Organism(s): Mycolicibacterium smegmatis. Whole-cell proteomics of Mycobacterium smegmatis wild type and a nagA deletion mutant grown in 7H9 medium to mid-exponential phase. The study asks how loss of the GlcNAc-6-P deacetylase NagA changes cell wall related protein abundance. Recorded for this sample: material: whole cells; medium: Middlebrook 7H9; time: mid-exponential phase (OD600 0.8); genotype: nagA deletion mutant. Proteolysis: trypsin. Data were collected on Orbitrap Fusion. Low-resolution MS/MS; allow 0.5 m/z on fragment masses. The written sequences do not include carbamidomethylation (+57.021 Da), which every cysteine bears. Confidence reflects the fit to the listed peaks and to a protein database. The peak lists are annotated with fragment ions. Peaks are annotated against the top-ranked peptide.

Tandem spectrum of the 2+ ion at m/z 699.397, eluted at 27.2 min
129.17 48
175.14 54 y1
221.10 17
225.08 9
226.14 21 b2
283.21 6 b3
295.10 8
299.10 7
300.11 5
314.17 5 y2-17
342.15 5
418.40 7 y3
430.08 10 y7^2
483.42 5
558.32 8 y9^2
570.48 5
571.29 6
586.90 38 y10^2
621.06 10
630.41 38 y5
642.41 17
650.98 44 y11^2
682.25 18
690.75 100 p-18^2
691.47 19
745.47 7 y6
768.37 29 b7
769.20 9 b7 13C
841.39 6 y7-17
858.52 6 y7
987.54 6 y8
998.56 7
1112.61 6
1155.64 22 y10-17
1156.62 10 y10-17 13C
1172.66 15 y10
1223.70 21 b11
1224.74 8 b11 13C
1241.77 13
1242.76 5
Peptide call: PKGQELDVLSRR (confidence 0.99)
Elemental formula: C59H104N20O19 | Share of listed intensity explained: 69% | Bonds covered: 9 of 11 | Species: Mycolicibacterium smegmatis | Precursor neutral mass: 1396.779 Da | Order not shown by the fragments: V8-L9, S10-R11